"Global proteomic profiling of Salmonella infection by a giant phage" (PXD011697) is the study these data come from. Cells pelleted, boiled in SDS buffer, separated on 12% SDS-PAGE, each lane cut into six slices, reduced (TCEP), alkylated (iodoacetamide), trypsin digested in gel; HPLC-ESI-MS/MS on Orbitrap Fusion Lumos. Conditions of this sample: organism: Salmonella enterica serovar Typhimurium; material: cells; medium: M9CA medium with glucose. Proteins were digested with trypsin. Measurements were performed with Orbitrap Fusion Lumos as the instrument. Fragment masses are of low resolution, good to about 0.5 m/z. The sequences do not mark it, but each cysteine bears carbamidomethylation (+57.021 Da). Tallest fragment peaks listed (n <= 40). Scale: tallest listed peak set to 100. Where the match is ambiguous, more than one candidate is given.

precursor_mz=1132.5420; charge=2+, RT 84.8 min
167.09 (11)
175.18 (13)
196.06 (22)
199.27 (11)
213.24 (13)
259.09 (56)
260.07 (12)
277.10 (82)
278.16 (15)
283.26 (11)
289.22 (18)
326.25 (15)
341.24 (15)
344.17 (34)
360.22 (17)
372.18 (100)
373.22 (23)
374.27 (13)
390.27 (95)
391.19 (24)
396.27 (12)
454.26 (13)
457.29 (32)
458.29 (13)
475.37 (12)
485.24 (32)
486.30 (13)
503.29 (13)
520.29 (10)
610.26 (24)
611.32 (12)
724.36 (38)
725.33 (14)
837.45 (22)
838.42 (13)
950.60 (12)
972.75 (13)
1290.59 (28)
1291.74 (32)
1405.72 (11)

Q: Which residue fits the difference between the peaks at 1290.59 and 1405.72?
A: Gap 115.13: aspartate (D), residue mass 115.03.

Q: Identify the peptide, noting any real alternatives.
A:
1. EM(ox)LIADGIDPNELLNSM(ox)SAAK: 0.99

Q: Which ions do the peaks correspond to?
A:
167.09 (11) [?]
175.18 (13) [?]
196.06 (22) [?]
199.27 (11) [?]
213.24 (13) [?]
259.09 (56) [b2-H2O]
260.07 (12) [?]
277.10 (82) [b2]
278.16 (15) [?]
283.26 (11) [?]
289.22 (18) [y3]
326.25 (15) [?]
341.24 (15) [?]
344.17 (34) [?]
360.22 (17) [?]
372.18 (100) [b3-H2O]
373.22 (23) [b3-H2O 13C]
374.27 (13) [?]
390.27 (95) [b3]
391.19 (24) [b3 13C]
396.27 (12) [?]
454.26 (13) [?]
457.29 (32) [?]
458.29 (13) [?]
475.37 (12) [a4]
485.24 (32) [b4-H2O]
486.30 (13) [b4-H2O 13C]
503.29 (13) [b4]
520.29 (10) [?]
610.26 (24) [y6]
611.32 (12) [y6 13C]
724.36 (38) [y7]
725.33 (14) [y7 13C]
837.45 (22) [y8]
838.42 (13) [y8 13C]
950.60 (12) [y9]
972.75 (13) [?]
1290.59 (28) [y12]
1291.74 (32) [?]
1405.72 (11) [y13]